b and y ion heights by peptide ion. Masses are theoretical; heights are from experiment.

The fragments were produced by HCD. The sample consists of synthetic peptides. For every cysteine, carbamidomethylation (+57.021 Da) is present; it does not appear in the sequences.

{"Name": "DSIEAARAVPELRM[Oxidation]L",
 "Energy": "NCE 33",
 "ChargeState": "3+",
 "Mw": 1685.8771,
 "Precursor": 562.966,
 "mz": [686.374,774.418,621.853,387.713,814.405,742.916,203.066,132.102,548.323,677.365,372.188,586.334,913.474,407.706,316.150,445.193,435.238,279.137,550.816,944.523],
 "intensity": [100,66,47,44,32,29,28,26,24,18,16,13,11,7,6,4,4,3,2,1],
 "ion": ["y12(2+)","y6","y11(2+)","y6(2+)","b8","y13(2+)","b2","y1","y4","y5","b7(2+)","y10(2+)","b9","b8(2+)","b3","b4","y3","y2","y9(2+)","y8"]}

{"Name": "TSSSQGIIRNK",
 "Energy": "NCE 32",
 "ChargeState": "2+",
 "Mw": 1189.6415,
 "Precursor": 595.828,
 "mz": [700.446,828.505,501.788,147.113,189.087,545.304,417.257,1002.569,915.537,530.341,661.315,458.272,491.210],
 "intensity": [100,62,55,44,40,37,36,33,27,26,26,26,17],
 "ion": ["y6","y7","y9(2+)","y1","b2","y10(2+)","y3","y9","y8","y4","b7","y8(2+)","b5"]}

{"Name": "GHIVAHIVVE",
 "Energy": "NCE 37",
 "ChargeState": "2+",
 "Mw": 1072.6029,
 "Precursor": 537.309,
 "mz": [308.172,615.336,195.088,364.714,478.277,247.129,148.060,728.420,407.240,414.248,827.489,596.340,879.530,766.446,346.197,667.377,463.782,334.192],
 "intensity": [100,68,42,28,27,14,11,10,8,7,3,1,1,1,1,1,1,1],
 "ion": ["b3","b6","b2","b7(2+)","b5","y2","y1","b7","b4","b8(2+)","b8","y5","y8","y7","y3","y6","b9(2+)","y6(2+)"]}

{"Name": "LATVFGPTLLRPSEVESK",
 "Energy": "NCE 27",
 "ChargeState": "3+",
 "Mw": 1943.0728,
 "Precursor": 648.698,
 "mz": [780.425,706.891,880.483,829.959,185.128,678.380,286.176,916.002,234.145,147.113,899.491,385.245,462.256,1044.568],
 "intensity": [100,44,35,21,15,13,11,10,7,4,3,3,3,3],
 "ion": ["y14(2+)","y13(2+)","y16(2+)","y15(2+)","b2","y12(2+)","b3","y17(2+)","y2","y1","b17(2+)","b4","y4","y9"]}